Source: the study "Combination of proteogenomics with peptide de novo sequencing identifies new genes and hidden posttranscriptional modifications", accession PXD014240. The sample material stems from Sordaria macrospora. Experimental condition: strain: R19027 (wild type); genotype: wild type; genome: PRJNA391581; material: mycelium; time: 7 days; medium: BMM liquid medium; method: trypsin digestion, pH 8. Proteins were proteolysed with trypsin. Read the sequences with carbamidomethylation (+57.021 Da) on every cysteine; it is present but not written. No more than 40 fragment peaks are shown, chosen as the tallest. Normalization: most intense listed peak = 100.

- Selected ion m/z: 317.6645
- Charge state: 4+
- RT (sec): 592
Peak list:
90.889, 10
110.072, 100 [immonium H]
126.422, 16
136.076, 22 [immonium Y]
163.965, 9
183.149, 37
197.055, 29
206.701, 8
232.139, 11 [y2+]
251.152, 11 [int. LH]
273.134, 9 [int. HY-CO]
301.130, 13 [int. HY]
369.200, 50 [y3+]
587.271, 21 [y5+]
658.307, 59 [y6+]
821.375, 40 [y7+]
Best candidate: VPLHYASMHGR - 99%
Chemical formula: C56H86N18O14S
Share of listed intensity explained: 76%
Bonds covered: 5 of 10
From protein: Ankyrin repeat protein nuc-2 (SMACR_06722, A0A8S8ZSB0)
Position in protein: 337-347
Species: Sordaria macrospora
Residues the ladder does not order: V1-H4, S7-M8, G10-R11